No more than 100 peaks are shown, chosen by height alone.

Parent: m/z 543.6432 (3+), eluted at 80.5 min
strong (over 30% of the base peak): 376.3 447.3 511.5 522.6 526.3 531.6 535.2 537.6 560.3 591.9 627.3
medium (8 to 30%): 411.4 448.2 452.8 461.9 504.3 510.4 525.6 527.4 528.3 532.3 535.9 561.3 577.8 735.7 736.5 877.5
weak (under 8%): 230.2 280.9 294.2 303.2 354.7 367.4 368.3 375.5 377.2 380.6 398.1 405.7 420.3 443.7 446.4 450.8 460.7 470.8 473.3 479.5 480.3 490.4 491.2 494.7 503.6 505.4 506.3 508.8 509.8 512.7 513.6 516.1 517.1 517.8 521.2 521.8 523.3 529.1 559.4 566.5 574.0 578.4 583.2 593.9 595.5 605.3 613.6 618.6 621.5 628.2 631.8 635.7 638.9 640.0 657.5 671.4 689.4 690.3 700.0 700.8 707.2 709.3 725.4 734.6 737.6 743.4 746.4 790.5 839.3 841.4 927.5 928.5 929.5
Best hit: [+229.1629]-HHTFSTEIAK[+229.1629]
ID confidence: 99%
PTMs: a TMT 6/10/11-plex tag on the N-terminus and a TMT 6/10/11-plex tag on K10; Theoretical neutral mass: 1627.9088 Da; Error: -0.6 ppm; Bonds covered: 8 of 9; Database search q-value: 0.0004; From protein: Protein disulfide-isomerase A4 (Pdia4, P38659); Specificity: one end was not made by the enzyme
Assignments:
* 591.9 = b8 2+
* 535.2 = b7 2+
* 447.3 = y2
* 537.6 = precursor-H2O 3+
* 627.3 = b9 2+
* 376.3 = y1
* 526.3 = b7-H2O 2+
* 560.3 = y3
* 461.9 = b6-H2O 2+
* 411.4 = b5-H2O 2+
* 448.2 = y2 13C
* 877.5 = y6
* 561.3 = y3 13C
* 504.3 = b2
* 377.2 = y1 13C
* 689.4 = y4
* 605.3 = b3
* 790.5 = y5
* 690.3 = y4 13C

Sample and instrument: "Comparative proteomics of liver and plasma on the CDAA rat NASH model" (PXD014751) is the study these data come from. Taxon: Rattus norvegicus. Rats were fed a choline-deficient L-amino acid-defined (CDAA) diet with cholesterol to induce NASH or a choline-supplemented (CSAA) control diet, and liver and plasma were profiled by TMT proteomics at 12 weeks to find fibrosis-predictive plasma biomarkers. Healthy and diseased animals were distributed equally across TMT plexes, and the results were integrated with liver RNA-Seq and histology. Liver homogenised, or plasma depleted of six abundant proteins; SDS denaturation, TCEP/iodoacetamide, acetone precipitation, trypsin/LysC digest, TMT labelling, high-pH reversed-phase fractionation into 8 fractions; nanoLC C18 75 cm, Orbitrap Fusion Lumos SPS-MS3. Conditions of this sample: strain: Han Wistar (RjHan:WI); time: 12 weeks on diet; diet: CDAA and CSAA animals mixed in one TMT plex. Enzyme: trypsin. For these measurements the instrument was Orbitrap Fusion Lumos and fragmentation was done by CID. MS2 resolution: low (0.5 m/z tolerance).